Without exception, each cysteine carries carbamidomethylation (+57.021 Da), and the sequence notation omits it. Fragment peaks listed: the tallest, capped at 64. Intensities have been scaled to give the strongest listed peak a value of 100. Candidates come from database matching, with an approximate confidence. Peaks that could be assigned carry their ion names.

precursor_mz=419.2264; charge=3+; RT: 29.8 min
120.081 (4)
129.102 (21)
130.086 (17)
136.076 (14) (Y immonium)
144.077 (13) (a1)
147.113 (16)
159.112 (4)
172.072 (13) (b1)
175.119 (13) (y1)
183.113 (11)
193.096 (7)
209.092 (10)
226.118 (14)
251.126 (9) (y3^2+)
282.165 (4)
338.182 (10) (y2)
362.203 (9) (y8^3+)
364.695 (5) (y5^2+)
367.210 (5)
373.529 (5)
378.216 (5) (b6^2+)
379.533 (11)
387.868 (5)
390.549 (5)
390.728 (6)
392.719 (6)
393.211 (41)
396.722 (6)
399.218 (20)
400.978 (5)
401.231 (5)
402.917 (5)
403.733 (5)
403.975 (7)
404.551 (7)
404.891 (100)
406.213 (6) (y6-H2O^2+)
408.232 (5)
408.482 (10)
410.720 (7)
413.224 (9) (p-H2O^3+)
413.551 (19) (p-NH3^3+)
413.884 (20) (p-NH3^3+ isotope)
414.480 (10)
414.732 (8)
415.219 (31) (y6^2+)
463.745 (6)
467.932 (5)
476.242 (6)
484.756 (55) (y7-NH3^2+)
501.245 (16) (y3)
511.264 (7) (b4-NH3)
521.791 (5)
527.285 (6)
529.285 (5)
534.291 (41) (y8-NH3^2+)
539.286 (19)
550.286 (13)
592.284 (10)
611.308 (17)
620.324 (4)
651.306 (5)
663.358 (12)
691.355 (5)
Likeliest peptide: (carb)-QVRTARYYR
Estimated confidence: leaning
Observed mass: 1254.657 Da

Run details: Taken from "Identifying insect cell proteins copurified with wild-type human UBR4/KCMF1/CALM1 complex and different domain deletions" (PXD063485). The sample was sourced from Trichoplusia ni. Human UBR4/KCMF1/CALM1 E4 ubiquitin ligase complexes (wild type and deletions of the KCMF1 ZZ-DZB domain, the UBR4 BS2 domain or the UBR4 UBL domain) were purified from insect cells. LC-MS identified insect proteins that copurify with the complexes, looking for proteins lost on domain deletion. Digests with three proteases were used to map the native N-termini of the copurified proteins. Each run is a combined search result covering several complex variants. Recorded for this sample: strain: High Five cells; material: purified recombinant human UBR4/KCMF1/CALM1 complex with copurified insect proteins; extract: HisTrap affinity and size-exclusion purification. Proteins were digested with trypsin. The mass spectrometer used was Orbitrap Exploris 480, with HCD as the fragmentation method.